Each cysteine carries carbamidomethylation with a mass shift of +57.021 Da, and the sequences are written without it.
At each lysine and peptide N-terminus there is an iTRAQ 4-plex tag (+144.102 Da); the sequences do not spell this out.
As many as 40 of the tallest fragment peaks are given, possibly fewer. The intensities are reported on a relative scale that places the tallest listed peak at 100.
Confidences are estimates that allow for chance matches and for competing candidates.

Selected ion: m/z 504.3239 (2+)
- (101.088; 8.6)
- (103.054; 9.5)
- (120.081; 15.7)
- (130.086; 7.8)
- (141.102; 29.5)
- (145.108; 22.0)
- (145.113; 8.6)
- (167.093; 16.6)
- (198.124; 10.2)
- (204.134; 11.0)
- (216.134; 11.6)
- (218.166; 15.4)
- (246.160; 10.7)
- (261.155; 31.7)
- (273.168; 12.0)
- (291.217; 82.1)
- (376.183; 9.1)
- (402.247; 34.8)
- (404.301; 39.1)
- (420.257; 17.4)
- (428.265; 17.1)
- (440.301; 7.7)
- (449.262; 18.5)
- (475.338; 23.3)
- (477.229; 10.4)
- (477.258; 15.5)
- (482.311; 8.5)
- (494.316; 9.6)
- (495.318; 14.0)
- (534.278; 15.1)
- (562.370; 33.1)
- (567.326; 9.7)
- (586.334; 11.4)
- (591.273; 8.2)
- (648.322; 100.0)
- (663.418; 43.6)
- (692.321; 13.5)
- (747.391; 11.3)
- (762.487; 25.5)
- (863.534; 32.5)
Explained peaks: 291.22 y1 +K, 404.30 y2 +L, 475.34 y3 +A, 562.37 y4 +S, 663.42 y5 +T, 762.49 y6 +V, 246.16 b1 +T, 428.27 b3-H2O, 586.33 b5-H2O, 218.17 a1, 495.32 parent-H2O^2
Candidate: TVTSALK (90%)
Modifications: only the fixed ones
Chemical formula: C39[13C]6H82N10[15N]2O13
Precursor error: +6.6 ppm
Share of listed intensity explained: 38%
Backbone bonds with an ion: 6 of 6
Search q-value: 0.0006
Protein: EH domain-containing protein 2 (EHD2, Q9NZN4)
Location: 20-26
Precursor neutral mass: 1006.633 Da
Order taken from the database: none

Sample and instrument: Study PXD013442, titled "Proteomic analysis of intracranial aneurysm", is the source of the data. This one is from Homo sapiens. Recorded for this sample: material: brain vessel tissue; groups in itraq mix: control and three intracranial aneurysm subgroups (pooled). Proteolysis: trypsin. The peptide ions were fragmented by HCD; the mass spectrometer was LTQ Orbitrap.